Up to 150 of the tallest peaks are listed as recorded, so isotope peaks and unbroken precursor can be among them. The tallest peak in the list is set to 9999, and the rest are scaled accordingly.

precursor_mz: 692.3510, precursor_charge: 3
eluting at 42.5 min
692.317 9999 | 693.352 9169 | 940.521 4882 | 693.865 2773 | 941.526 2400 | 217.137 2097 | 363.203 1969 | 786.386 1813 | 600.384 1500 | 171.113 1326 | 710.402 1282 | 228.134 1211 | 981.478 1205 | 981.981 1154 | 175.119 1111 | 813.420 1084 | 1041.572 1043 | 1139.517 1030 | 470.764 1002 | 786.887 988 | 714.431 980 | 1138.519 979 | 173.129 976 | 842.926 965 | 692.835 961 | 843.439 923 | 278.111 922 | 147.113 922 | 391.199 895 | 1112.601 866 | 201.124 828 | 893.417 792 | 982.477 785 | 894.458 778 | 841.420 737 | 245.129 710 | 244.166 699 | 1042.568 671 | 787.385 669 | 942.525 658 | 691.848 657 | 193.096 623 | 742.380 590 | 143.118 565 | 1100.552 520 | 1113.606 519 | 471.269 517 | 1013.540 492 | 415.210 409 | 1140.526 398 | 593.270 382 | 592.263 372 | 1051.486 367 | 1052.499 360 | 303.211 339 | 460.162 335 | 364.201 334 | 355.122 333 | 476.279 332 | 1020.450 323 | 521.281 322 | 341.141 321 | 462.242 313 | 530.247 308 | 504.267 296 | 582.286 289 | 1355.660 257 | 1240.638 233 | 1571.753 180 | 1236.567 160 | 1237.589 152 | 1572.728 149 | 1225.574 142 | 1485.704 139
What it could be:
* LGGYLSEDQATPENPTVRK, probability 99%
Modifications: none | Matched intensity: 42% | Backbone bonds with an ion: 13 of 18 | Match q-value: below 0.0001
What each peak is: 143.12 = a2, 147.11 = y1, 171.11 = b2, 173.13 = internal LS-CO, 201.12 = internal LS, 228.13 = b3, 303.21 = y2, 363.20 = a4, 391.20 = b4, 462.24 = y8-NH3^2+, 470.76 = y8^2+, 471.27 = y8^2+ isotope, 521.28 = y9^2+, 600.38 = y5, 714.43 = y6, 786.39 = y14^2+, 786.89 = y14^2+ isotope, 787.39 = y14^2+ 2nd isotope, 842.93 = y15^2+, 940.52 = y8, 941.53 = y8 isotope, 942.53 = y8 2nd isotope, 981.48 = y18^2+, 981.98 = y18^2+ isotope, 982.48 = y18^2+ 2nd isotope, 1041.57 = y9, 1042.57 = y9 isotope, 1112.60 = y10, 1113.61 = y10 isotope, 1571.75 = y14, 1572.73 = b15
Probably co-isolated: MLSSAYISDHMK (2+, m/z 691.83): 415.21 = y3, 893.42 = y7, 1051.49 = y9, 1138.52 = y10

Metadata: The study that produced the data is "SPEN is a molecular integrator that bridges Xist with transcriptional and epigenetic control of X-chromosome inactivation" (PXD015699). The sample was prepared from Mus musculus. The sample: material: nuclear extract; extract: GFP-trap immunoprecipitate. Protease used: trypsin. Fragmentation by HCD; spectra measured on Q Exactive HF-X.